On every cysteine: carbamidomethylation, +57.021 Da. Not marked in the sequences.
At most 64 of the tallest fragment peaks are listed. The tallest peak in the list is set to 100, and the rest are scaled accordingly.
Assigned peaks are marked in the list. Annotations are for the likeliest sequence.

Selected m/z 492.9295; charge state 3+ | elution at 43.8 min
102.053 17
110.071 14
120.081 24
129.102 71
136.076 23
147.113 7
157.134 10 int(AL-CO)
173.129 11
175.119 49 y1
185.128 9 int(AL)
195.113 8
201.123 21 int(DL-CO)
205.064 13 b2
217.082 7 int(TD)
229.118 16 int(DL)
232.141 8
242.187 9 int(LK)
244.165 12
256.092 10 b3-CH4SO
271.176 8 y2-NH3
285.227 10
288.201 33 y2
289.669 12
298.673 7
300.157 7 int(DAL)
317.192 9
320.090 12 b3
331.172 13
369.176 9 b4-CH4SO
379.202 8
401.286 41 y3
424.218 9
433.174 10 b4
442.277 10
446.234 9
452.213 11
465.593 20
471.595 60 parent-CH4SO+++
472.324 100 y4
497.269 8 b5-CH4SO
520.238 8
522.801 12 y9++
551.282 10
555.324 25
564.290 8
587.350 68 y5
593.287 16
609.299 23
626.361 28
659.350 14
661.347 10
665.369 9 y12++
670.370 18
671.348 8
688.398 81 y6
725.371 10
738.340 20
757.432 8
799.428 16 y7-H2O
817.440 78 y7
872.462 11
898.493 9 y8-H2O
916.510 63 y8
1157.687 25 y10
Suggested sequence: M[+15.9949]GDLKVETDALLR 0.99
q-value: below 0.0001 | Protein: RNB domain-containing protein (SMACR_07544, A0A8S8ZWR5) | Position in protein: 689-701 | Observed mass: 1475.767 Da | Residues whose order the peaks leave open: none

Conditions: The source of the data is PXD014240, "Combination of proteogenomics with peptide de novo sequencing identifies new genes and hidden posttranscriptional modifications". The sample was taken from Sordaria macrospora. Sample conditions: strain: R19027 (wild type); genotype: wild type; genome: PRJNA391581; material: mycelium; time: 7 days; medium: BMM liquid medium; method: trypsin digestion, pH 8. Enzyme: trypsin.